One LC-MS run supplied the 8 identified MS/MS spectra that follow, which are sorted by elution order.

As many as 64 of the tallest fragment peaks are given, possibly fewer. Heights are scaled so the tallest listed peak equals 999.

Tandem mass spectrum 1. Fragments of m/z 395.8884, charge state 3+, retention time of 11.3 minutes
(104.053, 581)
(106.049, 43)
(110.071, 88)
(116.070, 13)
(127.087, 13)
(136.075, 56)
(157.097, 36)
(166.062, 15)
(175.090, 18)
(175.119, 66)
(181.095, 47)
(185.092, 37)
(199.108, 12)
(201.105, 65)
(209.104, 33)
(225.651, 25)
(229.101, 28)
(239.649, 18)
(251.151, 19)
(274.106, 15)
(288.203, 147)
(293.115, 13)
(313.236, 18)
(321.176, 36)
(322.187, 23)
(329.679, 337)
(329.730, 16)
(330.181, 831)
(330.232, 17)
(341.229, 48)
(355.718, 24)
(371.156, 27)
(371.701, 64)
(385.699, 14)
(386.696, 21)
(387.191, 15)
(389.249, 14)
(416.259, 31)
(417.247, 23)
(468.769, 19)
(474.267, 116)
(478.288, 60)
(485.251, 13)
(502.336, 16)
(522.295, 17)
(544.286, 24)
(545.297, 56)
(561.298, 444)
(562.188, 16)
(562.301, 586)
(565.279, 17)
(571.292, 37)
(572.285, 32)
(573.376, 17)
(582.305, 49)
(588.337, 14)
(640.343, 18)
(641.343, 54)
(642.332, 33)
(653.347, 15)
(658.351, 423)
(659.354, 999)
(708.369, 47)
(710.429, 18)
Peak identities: y1 at 175.119; y3 at 416.259; y4 at 545.297; y5 at 708.369; b3 at 341.229; b4 at 478.288; b4^2 at 239.649; b5 at 641.343; b5^2 at 321.176; b6^2 at 385.699; a3 at 313.236; Imm-H at 110.071; Imm-Y at 136.075
Proposed sequence: RALHYEIQR
Confidence in the match: 0.90
Modifications: none | Monoisotopic mass: 1184.6414 Da | Precursor error: +1.6 ppm | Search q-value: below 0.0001 | Protein match: Aspartyl/glutamyl-tRNA(Asn/Gln) amidotransferase subunit B (gatB, B2UMA7)
Likely interfering peptide: MPSGEIR, charge 2, m/z 395.20; its peaks: b2 at 229.101; y2 at 288.203; y3 at 417.247; y4 at 474.267; y5 at 561.298; y6 at 658.351

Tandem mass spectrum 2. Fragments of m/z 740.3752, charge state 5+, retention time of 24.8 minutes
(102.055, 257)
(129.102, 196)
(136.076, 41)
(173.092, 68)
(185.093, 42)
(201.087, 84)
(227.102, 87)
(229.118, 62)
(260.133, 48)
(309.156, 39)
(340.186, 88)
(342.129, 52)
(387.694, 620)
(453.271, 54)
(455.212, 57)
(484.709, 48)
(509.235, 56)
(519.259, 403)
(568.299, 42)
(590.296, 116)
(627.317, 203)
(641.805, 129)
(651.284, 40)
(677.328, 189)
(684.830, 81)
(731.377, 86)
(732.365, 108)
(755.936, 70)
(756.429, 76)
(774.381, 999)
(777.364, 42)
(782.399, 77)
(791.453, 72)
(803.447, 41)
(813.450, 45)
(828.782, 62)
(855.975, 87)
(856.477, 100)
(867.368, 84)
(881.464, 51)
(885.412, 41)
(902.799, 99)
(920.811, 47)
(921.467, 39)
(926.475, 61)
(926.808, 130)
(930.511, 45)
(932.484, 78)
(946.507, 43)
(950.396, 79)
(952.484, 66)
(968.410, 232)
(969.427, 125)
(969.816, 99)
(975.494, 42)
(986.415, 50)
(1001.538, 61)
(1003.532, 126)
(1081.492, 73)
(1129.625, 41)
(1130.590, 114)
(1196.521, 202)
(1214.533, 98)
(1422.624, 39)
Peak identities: y5 at 519.259; y5^2 at 260.133; y6 at 590.296; y7 at 677.328; y8 at 774.381; y8^2 at 387.694; y13^2 at 641.805; y19^2 at 952.484; y24^3 at 828.782; b2 at 201.087; b9 at 986.415; b11 at 1214.533; b14^2 at 777.364; b26^3 at 932.484; b27^3 at 975.494; y1-H2O at 129.102; y9-H2O at 885.412; b6-H2O at 651.284; b8-H2O at 867.368; b9-H2O at 968.410; b9-H2O^2 at 484.709; b10-H2O at 1081.492; b11-H2O at 1196.521; b13-H2O at 1422.624; a1 at 102.055; a2 at 173.092; internal PS at 185.093; internal PE at 227.102; internal ID at 229.118; internal PPN at 309.156; internal PEL at 340.186; internal DPE at 342.129; internal PELI at 453.271; internal IDPE at 455.212; internal PPNAE at 509.235; Imm-Y at 136.076
Proposed sequence: EAAPHYTDTIDPELIKPTPKPTPPNAEPSAPGSMK
Confidence in the match: 0.90
Modifications: none | Monoisotopic mass: 3696.8345 Da | Precursor error: +1.4 ppm | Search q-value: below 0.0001 | Protein match: Catalase (Amuc_2070, B2UPA8)

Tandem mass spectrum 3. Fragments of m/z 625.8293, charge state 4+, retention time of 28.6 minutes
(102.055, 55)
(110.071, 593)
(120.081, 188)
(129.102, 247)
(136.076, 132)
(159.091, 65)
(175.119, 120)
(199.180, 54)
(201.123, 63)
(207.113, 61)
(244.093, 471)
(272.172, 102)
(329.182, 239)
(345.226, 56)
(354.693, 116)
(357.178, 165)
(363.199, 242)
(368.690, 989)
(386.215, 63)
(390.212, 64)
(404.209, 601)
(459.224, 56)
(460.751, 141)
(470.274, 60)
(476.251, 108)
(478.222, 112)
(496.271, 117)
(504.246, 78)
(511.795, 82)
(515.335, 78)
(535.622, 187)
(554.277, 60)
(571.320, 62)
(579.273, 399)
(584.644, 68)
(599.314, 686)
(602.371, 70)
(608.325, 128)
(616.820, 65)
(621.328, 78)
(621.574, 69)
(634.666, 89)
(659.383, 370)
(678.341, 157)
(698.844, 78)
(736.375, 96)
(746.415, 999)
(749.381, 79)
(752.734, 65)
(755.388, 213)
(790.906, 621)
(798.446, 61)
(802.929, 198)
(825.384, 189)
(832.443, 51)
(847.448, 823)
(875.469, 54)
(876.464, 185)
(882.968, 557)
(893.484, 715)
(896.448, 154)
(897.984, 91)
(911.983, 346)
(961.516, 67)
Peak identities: y1 at 175.119; y3 at 363.199; y4 at 478.222; y5 at 579.273; y6 at 678.341; y7 at 749.381; y8 at 896.448; y13^2 at 698.844; y14^2 at 755.388; y15^2 at 790.906; y16^2 at 847.448; y17^2 at 882.968; y18^3 at 634.666; b4 at 470.274; b5 at 599.314; b6 at 736.375; b6^2 at 368.690; b7^2 at 404.209; b8^2 at 460.751; b9^2 at 496.271; b15^2 at 802.929; b15^3 at 535.622; b16^2 at 876.464; b16^3 at 584.644; b17^2 at 911.983; b17^3 at 608.325; b18^2 at 961.516; a5 at 571.320; prec-H2O^4 at 621.328; prec-NH3^4 at 621.574; internal VT at 201.123; internal ARGT at 386.215; Imm-E at 102.055; Imm-H at 110.071; Imm-F at 120.081
Proposed sequence: RAELEHALALARGTDFAVTDTSR
Confidence in the match: 0.99
Modifications: none | Monoisotopic mass: 2499.2830 Da | Precursor error: +2.0 ppm | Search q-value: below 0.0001 | Protein match: GreA/GreB family elongation factor (Amuc_0531, B2UNZ9)

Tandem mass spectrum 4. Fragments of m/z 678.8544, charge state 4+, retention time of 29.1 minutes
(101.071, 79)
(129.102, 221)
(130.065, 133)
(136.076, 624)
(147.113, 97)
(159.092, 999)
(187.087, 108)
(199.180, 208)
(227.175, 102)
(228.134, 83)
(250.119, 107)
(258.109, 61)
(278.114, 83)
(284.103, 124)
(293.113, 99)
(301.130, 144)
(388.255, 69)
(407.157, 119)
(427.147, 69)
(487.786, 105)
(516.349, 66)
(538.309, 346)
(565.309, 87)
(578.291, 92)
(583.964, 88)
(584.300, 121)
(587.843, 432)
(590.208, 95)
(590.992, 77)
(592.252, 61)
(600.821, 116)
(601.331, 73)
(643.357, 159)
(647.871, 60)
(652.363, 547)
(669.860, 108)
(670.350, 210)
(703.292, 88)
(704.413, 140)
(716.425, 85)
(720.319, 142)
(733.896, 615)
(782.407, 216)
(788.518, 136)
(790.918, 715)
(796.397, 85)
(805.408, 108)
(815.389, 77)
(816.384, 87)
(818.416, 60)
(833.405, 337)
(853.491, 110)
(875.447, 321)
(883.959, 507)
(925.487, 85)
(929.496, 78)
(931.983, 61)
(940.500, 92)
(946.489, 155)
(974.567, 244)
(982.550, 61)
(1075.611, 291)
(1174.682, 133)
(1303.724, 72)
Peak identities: y1 at 147.113; y3 at 388.255; y4 at 516.349; y9 at 974.567; y9^2 at 487.786; y10 at 1075.611; y10^2 at 538.309; y11 at 1174.682; y11^2 at 587.843; y12 at 1303.724; y12^2 at 652.363; y13^2 at 733.896; y14^2 at 790.918; y15^2 at 883.959; y16^2 at 940.500; b2 at 227.175; b7 at 833.405; b8 at 946.489; y1-H2O at 129.102; y12-H2O^2 at 643.357; y14-NH3^2 at 782.407; y15-NH3^2 at 875.447; y16-NH3^2 at 931.983; b7-H2O at 815.389; b7-NH3 at 816.384; a2 at 199.180; a7 at 805.408; internal NY-CO at 250.119; internal QE at 258.109; internal NY at 278.114; internal YE at 293.113; internal WN at 301.130; internal NYE at 407.157; Imm-Q at 101.071; Imm-Y at 136.076; Imm-W at 159.092
Proposed sequence: ILQEEGYIWNYEVTGEGSKKQIK
Confidence in the match: 0.99
Modifications: none | Monoisotopic mass: 2711.3806 Da | Precursor error: +2.9 ppm | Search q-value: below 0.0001 | Protein match: Small ribosomal subunit protein uS8 (rpsH, B2UQM4)

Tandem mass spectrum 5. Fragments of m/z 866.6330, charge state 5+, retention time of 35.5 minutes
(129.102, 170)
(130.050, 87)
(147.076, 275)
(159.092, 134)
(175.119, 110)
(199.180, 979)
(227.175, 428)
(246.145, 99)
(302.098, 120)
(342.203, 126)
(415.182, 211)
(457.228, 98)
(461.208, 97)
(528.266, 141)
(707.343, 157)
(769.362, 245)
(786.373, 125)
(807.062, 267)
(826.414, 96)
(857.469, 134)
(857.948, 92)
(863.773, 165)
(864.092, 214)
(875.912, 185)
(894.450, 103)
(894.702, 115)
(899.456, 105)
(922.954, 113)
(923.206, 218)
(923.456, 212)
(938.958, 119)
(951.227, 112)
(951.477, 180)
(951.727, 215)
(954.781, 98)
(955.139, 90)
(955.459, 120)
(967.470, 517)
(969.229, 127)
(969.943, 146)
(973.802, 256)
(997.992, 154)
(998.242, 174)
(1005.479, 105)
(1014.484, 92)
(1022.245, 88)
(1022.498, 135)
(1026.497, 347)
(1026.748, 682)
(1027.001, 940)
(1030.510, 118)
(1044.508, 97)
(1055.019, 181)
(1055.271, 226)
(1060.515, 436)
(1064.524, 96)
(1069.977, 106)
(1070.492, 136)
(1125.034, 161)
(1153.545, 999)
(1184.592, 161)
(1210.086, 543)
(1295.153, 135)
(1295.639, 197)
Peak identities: y1 at 175.119; y16^2 at 938.958; y17^2 at 967.470; y18^2 at 1060.515; y18^3 at 707.343; y19^2 at 1125.034; y20^2 at 1153.545; y20^3 at 769.362; y21^2 at 1210.086; y21^3 at 807.062; y23^2 at 1295.153; y23^3 at 863.773; y26^3 at 954.781; y27^3 at 973.802; y29^3 at 1030.510; b2 at 227.175; b3 at 342.203; b4 at 457.228; b5 at 528.266; b18^2 at 899.456; y15-H2O^2 at 894.450; a2 at 199.180; internal DDA at 302.098; internal LDDA at 415.182; Imm-W at 159.092
Proposed sequence: ILDDAIDNRLTGIGGSEGILGEWGAENSKNRYEGMITAHR
Confidence in the match: 0.90
Modifications: none | Monoisotopic mass: 4328.1244 Da | Precursor error: +1.0 ppm | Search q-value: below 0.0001 | Protein match: Glycosyl transferase family 51 (Amuc_2122, B2UPQ3)

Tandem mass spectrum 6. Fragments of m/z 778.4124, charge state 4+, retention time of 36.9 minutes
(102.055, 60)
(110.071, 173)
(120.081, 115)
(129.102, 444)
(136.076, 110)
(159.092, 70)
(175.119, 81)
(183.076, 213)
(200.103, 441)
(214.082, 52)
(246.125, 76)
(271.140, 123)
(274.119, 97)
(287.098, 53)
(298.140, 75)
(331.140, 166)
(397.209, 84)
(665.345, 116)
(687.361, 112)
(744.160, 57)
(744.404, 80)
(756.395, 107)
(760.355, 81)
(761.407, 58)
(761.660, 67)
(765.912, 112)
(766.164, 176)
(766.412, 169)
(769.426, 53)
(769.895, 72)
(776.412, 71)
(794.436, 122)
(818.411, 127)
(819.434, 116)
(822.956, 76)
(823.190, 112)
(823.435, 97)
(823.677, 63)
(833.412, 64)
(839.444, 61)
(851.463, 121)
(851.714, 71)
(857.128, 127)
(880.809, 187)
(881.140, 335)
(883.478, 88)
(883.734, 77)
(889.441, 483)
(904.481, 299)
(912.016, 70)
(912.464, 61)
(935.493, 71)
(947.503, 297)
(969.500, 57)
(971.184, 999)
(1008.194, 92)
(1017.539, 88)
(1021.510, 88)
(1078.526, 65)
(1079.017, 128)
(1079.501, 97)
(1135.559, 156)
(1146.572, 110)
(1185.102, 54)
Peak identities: y1 at 175.119; y6 at 687.361; y7 at 818.411; y8 at 889.441; y9 at 1017.539; y10 at 1146.572; y22^3 at 776.412; y23^3 at 819.434; y24^3 at 857.128; y25^3 at 880.809; y26^3 at 904.481; y27^3 at 947.503; y28^3 at 971.184; b2 at 200.103; b3 at 271.140; b2-NH3 at 183.076; Imm-E at 102.055; y25^3 iso1 at 881.140
Proposed sequence: AQAEAALEAARAEAEGLALKEKAMGPNMLR
Confidence in the match: 0.90
Modifications: none | Monoisotopic mass: 3109.6012 Da | Precursor error: +6.2 ppm | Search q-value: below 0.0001 | Protein match: Band 7 protein (Amuc_1175, B2URB5)

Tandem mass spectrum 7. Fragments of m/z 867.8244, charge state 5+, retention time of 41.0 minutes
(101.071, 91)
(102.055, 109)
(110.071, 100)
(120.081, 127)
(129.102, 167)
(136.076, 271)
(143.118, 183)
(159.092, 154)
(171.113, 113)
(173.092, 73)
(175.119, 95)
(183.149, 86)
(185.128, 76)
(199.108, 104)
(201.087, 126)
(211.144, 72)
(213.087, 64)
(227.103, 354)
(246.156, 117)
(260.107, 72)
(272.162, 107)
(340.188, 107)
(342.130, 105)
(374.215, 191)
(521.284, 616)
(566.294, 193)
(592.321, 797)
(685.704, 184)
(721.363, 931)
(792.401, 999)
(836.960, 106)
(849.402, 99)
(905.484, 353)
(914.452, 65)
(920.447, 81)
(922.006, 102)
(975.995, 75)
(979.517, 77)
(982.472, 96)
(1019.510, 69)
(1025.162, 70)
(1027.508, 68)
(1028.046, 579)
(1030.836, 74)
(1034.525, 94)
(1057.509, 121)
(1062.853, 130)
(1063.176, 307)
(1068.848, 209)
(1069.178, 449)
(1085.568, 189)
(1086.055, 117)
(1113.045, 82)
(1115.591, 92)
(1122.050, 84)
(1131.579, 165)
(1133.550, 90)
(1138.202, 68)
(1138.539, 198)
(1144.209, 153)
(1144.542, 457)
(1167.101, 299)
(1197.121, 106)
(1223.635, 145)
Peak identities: y1 at 175.119; y2 at 246.156; y3 at 374.215; y4 at 521.284; y5 at 592.321; y6 at 721.363; y7 at 792.401; y8 at 905.484; y9 at 1034.525; y10 at 1131.579; y10^2 at 566.294; b2 at 260.107; b15^2 at 914.452; b18^2 at 1057.509; b26^3 at 1068.848; b28^3 at 1144.209; y19-NH3^2 at 1138.539; b14-NH3^2 at 849.402; a1 at 101.071; internal GI-CO at 143.118; internal GI at 171.113; internal AE-CO at 173.092; internal PI-CO at 183.149; internal LA at 185.128; internal PE-CO at 199.108; internal AE at 201.087; internal PI at 211.144; internal DP at 213.087; internal PE at 227.103; internal PEL at 340.188; internal DPE at 342.130; Imm-E at 102.055; Imm-H at 110.071; Imm-F at 120.081; Imm-Y at 136.076; Imm-W at 159.092; b26^3 iso1 at 1069.178; b28^3 iso1 at 1144.542
Proposed sequence: QMWKDYEGICPIIHITNAQNQKYWQDPELAEAFQAR
Confidence in the match: 0.90
Modifications: none | Monoisotopic mass: 4334.0677 Da | Precursor error: +4.1 ppm | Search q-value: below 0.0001 | Protein match: Alpha-glucan phosphorylase (Amuc_0235, B2UMC9)

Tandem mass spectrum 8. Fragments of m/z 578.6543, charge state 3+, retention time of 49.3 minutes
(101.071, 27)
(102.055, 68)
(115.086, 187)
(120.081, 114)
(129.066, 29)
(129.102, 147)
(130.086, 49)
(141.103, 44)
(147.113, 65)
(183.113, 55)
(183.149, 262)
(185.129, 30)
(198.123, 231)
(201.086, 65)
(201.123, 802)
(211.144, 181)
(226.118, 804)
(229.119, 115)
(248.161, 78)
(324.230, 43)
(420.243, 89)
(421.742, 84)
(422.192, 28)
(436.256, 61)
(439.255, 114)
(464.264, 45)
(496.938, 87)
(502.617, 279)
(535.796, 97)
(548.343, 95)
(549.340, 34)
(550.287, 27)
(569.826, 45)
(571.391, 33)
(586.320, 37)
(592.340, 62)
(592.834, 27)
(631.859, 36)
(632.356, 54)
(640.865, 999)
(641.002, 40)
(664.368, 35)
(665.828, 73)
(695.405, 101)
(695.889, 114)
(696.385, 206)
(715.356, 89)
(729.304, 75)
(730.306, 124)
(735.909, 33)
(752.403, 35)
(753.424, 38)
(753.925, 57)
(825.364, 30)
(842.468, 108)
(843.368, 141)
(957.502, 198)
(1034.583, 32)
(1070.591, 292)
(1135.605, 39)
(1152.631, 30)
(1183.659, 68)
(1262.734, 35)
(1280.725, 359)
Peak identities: y1 at 147.113; y2 at 248.161; y4 at 420.243; y5 at 548.343; y6 at 695.405; y7 at 842.468; y7^2 at 421.742; y8 at 957.502; y9 at 1070.591; y9^2 at 535.796; y10 at 1183.659; y10^2 at 592.340; y11 at 1280.725; y11^2 at 640.865; y13^2 at 753.424; y13^3 at 502.617; b2 at 229.119; b6 at 664.368; y1-H2O at 129.102; y1-NH3 at 130.086; y11-H2O at 1262.734; y11-H2O^2 at 631.859; y11-NH3^2 at 632.356; y12-H2O^2 at 695.889; y12-NH3^2 at 696.385; a2 at 201.123; internal LP-CO at 183.149; internal PQ-CO at 198.123; internal LP at 211.144; internal PQ at 226.118; internal PIL at 324.230; internal LPQP at 436.256; internal PILD at 439.255; internal PQPIL at 549.340; internal PILDF at 586.320; Imm-Q at 101.071; Imm-F at 120.081; y13^2 iso1 at 753.925
Proposed sequence: DLPQPILDFFKTATK
Confidence in the match: 0.99
Modifications: none | Monoisotopic mass: 1732.9400 Da | Precursor error: +0.6 ppm | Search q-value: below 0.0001 | Protein match: Citrate synthase (Amuc_1572, B2ULK6)

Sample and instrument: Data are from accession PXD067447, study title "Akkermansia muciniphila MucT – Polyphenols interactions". Derived from Akkermansia muciniphila ATCC BAA-835. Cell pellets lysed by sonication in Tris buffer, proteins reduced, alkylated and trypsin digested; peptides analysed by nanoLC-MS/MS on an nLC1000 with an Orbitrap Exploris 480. The sample: strain: MucT (ATCC BAA-835); material: cells; medium: basal medium; treatment: vehicle control; time: 21 h. The peptides result from digestion with trypsin. Instrument: Orbitrap Exploris 480; fragmentation: HCD.